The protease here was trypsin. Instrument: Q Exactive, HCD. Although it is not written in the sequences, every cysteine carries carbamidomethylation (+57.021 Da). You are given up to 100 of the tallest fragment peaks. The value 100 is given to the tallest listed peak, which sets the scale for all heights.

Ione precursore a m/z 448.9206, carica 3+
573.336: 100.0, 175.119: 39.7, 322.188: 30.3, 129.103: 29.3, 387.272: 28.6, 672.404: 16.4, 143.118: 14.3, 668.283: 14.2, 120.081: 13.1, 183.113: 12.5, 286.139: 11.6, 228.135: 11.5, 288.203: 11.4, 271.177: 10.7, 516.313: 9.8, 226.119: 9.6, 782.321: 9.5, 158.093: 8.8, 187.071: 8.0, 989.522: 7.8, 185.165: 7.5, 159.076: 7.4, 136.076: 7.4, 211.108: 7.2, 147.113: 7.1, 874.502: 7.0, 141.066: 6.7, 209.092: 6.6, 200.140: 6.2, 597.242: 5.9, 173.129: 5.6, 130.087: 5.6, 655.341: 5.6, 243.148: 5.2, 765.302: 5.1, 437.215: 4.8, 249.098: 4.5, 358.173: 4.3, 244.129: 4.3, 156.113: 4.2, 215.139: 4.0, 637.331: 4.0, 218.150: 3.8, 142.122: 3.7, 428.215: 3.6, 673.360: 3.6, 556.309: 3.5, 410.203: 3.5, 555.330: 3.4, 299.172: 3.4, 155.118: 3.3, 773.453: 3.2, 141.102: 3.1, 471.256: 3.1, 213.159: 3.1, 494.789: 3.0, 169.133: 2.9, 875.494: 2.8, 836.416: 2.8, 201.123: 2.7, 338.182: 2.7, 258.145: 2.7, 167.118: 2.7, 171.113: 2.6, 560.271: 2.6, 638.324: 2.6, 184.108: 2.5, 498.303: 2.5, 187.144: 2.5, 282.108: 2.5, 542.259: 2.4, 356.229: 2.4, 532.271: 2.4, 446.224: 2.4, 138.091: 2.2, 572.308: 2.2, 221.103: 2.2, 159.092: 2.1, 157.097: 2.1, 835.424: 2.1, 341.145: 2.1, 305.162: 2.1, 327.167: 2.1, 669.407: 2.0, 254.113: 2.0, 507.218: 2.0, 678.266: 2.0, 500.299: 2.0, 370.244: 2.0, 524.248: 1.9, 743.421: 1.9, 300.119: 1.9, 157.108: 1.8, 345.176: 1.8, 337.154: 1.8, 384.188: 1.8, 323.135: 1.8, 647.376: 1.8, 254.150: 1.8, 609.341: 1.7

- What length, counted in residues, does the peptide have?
  Its length is 12 residues.

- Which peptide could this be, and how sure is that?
  INKDTTVGEVIR
Confidence: 99%

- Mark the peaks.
  internal VG-CO = 129.10, internal VG = 157.10, y1-H2O = 157.11, y1-NH3 = 158.09, internal GE-CO = 159.08, internal TV-CO = 173.13, y1 = 175.12, internal TV-H2O = 183.11, internal VI-CO = 185.17, internal GE = 187.07, a2 = 200.14, internal TV = 201.12, b2-NH3 = 211.11, internal VI = 213.16, b2 = 228.14, internal KD = 244.13, internal TVG = 258.15, y2-NH3 = 271.18, internal VGE = 286.14, y2 = 288.20, internal KDT-H2O = 327.17, internal KDT = 345.18, b3 = 356.23, internal NKD = 358.17, y3-NH3 = 370.24, y3 = 387.27, internal KDTT = 446.22, b4 = 471.26, y4-H2O = 498.30, y4 = 516.31, y5-H2O = 555.33, y5-NH3 = 556.31, b5 = 572.31, y5 = 573.34, b6-H2O = 655.34, y6 = 672.40, y7 = 773.45, y8 = 874.50, y9 = 989.52

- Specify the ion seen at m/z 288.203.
  m/z 288.203 is due to y2, that is, the last 2 residues (IR), charge 1+.

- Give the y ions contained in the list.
  y1, y2, y3, y4, y5, y6, y7, y8 and y9.